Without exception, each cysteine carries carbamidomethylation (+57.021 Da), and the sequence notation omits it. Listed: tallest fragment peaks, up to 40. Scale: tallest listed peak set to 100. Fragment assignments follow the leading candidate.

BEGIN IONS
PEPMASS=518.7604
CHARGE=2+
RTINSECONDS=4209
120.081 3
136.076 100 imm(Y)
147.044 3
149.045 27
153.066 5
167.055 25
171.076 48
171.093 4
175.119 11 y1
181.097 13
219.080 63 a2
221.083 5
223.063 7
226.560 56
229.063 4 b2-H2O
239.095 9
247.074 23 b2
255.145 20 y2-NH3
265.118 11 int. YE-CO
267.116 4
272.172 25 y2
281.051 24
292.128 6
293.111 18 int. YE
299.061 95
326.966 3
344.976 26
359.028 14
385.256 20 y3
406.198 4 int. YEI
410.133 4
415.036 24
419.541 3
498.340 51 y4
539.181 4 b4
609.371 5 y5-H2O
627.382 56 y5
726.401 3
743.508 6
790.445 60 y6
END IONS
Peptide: DMYEILPR (confident)
Monoisotopic mass: 1035.5059 Da
Mass error: +0.3 ppm
Matched intensity: 53%
Source protein: Nucleotide-binding protein (Ferpe_2002, H9UEV7)
Observed mass: 1035.506 Da

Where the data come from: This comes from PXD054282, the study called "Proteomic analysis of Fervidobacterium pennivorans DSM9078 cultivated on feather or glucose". The sample was taken from Fervidobacterium pennivorans DSM 9078. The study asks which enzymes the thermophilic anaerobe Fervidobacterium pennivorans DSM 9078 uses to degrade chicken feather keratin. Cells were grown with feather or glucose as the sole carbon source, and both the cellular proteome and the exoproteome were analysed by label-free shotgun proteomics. Recorded for this sample: strain: DSM 9078; genome: CP003260. The protease here was trypsin. The measurements were made on Orbitrap Exploris 480.